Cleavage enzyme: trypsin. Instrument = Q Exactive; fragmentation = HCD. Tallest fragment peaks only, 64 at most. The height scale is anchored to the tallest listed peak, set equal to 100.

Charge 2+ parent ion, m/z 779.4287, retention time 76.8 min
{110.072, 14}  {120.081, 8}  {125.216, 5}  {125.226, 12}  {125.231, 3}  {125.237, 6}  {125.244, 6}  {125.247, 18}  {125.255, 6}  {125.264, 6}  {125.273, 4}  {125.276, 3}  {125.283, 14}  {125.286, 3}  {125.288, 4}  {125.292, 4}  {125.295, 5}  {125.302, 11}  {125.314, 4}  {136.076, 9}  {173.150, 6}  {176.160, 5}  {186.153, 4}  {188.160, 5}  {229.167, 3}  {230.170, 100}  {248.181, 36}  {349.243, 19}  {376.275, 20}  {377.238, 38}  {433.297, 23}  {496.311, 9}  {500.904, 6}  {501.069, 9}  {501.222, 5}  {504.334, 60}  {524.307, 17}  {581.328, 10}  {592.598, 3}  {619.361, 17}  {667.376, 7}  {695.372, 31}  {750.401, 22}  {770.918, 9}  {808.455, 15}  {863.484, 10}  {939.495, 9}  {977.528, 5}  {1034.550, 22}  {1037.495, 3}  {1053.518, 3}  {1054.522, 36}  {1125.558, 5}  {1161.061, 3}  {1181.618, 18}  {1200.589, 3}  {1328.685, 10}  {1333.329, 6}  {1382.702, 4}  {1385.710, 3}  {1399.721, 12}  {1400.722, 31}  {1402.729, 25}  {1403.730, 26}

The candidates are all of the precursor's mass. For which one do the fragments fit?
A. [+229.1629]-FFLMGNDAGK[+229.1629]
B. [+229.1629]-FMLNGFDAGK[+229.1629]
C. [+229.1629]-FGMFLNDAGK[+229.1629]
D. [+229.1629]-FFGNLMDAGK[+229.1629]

[+229.1629]-FFGNLMDAGK[+229.1629], option D. Totals of matched b and y ions: 11 for A, 9 for B, 9 for C and 17 for D.

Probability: 0.99
Interpreted peaks: 120.08 [imm(F)]; 230.17 [whole tag]; 349.24 [a1]; 376.28 [y1]; 377.24 [b1]; 433.30 [y2]; 496.31 [a2]; 504.33 [y3]; 524.31 [b2]; 581.33 [b3]; 619.36 [y4]; 667.38 [a4]; 695.37 [b4]; 750.40 [y5]; 770.92 [precursor-NH3++]; 808.46 [b5]; 863.48 [y6]; 939.50 [b6]; 977.53 [y7]; 1034.55 [y8]; 1037.50 [b7-NH3]; 1054.52 [b7]; 1125.56 [b8]; 1181.62 [y9]